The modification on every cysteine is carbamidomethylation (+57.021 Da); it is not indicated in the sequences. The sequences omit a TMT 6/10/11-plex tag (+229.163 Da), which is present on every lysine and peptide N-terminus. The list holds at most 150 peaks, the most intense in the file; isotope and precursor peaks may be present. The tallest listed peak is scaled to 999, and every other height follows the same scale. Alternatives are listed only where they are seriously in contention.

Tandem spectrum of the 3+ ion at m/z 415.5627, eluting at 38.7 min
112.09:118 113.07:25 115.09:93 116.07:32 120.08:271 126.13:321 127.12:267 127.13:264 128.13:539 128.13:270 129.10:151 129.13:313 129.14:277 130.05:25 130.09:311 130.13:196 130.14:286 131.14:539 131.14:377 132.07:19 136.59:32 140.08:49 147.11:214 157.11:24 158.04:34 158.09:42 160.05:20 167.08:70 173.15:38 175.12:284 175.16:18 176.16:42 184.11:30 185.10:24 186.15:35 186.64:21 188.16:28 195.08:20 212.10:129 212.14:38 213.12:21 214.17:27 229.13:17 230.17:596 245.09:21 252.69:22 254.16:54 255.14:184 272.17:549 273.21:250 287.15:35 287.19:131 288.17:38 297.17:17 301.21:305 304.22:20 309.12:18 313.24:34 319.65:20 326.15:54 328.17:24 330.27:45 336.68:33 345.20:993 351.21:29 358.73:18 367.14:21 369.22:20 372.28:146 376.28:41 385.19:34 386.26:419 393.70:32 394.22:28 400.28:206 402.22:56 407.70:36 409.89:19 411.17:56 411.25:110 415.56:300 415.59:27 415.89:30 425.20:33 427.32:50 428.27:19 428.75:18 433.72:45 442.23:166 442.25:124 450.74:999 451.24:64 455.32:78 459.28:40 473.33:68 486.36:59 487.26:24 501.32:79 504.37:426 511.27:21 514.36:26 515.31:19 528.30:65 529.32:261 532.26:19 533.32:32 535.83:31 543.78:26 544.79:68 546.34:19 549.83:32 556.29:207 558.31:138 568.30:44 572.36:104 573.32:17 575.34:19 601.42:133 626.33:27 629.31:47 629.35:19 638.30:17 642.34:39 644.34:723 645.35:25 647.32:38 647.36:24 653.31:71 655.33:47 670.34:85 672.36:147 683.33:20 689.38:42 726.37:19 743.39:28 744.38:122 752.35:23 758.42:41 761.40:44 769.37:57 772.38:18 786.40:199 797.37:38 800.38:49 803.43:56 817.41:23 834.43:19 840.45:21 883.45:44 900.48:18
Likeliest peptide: DPNNFRPR 99%
Formula: C51[13C]4H86N17[15N]O15
Share of listed intensity explained: 61%
Neutral mass: 1243.666 Da
Stretches of unproven order: none
Fragment ions: 450.74 (y7²⁺), 345.20 (b1), 230.17 (whole tag), 272.17 (y2), 128.13 (reporter), 131.14 (reporter), 131.14 (reporter), 126.13 (reporter), 129.13 (reporter), 415.56 (precursor³⁺), 130.14 (reporter), 175.12 (y1), 129.14 (reporter), 120.08 (imm. F), 128.13 (reporter), 127.12 (reporter), 127.13 (reporter), 556.29 (b3), 786.40 (y6-NH3), 130.13 (reporter), 255.14 (y2-NH3), 442.23 (y7-NH3²⁺), 672.36 (y5-NH3), 558.31 (y4-NH3), 212.10 (internal PN), 442.25 (b2), 112.09 (imm. R-NH3), 411.25 (y3-NH3), 670.34 (b4), 653.31 (b4-NH3), 528.30 (a3), 451.24 (y7²⁺ isotope), 803.43 (y6), 402.22 (y6²⁺), 326.15 (internal PNN), 254.16 (y2-H2O), 800.38 (b5-NH3), 629.31 (internal PNNFR), 883.45 (y7-NH3), 689.38 (y5), 158.09 (y1-NH3), 642.34 (a4), 288.17 (y4²⁺), 336.68 (y5-NH3²⁺), 136.59 (y2²⁺), 393.70 (y6-NH3²⁺), 415.89 (precursor³⁺ isotope), 184.11 (internal PN-CO), 157.11 (y1-H2O), 487.26 (b6²⁺), 817.41 (b5), 575.34 (y4), 409.89 (precursor-NH3³⁺), 532.26 (internal NNFR), 726.37 (internal PNNFRP), 428.27 (y3), 900.48 (y7)

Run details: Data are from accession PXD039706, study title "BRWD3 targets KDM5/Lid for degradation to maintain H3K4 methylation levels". The sample was taken from Drosophila melanogaster. Recorded for this sample: material: embryos; time: 18-24 h after egg laying; extract: anti-HA immunoprecipitation; mixed conditions: BRWD3-HA IP and Oregon-R control IP, 3 replicates each. Protease: trypsin. The spectra come from Orbitrap Fusion, and fragmentation was by HCD.